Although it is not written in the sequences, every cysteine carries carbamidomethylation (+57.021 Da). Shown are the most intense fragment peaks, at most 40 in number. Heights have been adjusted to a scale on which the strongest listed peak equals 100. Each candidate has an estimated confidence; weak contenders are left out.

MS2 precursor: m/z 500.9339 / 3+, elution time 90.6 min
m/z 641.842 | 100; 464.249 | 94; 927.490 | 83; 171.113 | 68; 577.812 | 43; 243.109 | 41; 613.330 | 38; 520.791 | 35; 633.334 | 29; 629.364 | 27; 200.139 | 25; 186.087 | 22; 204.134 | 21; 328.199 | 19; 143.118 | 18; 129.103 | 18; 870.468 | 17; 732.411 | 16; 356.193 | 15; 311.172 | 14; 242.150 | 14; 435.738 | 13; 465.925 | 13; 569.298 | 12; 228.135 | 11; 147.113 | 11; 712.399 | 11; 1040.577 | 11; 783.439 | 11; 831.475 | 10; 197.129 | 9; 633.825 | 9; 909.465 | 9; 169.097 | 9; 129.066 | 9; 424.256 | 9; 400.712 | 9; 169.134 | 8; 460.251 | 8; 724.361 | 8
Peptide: unassigned

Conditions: The protease here was trypsin. Acquisition details: instrument Q Exactive, fragmentation HCD.